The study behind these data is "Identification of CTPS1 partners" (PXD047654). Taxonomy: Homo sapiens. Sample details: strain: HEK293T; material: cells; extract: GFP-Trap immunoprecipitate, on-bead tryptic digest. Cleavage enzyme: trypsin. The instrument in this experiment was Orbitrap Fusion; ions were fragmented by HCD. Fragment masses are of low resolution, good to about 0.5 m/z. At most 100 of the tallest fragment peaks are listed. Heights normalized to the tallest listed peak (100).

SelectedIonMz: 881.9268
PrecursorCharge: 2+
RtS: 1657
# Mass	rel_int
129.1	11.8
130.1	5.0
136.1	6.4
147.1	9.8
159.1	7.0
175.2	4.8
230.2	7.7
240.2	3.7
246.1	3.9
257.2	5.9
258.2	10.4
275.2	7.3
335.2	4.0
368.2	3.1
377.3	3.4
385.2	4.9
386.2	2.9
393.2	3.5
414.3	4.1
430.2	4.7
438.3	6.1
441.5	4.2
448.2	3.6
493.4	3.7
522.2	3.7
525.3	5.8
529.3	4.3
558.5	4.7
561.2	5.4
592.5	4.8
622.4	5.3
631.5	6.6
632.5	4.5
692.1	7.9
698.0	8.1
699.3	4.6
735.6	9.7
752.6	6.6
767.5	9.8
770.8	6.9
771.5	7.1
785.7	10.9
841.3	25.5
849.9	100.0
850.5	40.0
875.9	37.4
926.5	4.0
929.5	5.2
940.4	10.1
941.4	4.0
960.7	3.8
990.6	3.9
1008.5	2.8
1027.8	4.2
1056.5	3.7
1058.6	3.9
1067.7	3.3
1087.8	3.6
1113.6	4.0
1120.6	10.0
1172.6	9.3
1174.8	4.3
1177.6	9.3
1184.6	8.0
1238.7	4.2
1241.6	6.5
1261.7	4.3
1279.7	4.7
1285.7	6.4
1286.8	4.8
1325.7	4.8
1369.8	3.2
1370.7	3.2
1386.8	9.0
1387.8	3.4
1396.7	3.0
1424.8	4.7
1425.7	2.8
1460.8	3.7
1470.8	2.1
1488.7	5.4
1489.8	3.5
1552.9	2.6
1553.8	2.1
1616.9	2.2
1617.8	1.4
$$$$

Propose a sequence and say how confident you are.
SAAM[+15.9949]TLNERFTSYQK, 0.99

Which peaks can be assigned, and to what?
129.1 is y(1)-H2O, 136.1 is imm(Y), 147.1 is y(1), 159.1 is b(2), 230.2 is b(3), 257.2 is y(2)-H2O, 258.2 is y(2)-NH3, 275.2 is y(2), 377.3 is b(4), 438.3 is y(3), 525.3 is y(4), 767.5 is y(12) 2+, 929.5 is y(7), 990.6 is b(9), 1058.6 is y(8), 1120.6 is b(10)-NH3, 1172.6 is y(9), 1238.7 is b(11), 1285.7 is y(10), 1286.8 is y(10) M+1, 1325.7 is b(12), 1369.8 is y(11)-NH3, 1370.7 is y(11)-NH3 M+1, 1386.8 is y(11), 1387.8 is y(11) M+1, 1460.8 is a(13), 1470.8 is b(13)-H2O, 1488.7 is b(13), 1489.8 is b(13) M+1, 1616.9 is b(14), 1617.8 is b(14) M+1

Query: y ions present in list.
y1, y2, y3, y4, y7, y8, y9, y10, y11 and y12.

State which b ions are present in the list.
b2, b3, b4, b9, b11, b12, b13 and b14.

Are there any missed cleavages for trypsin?
1 (after R9).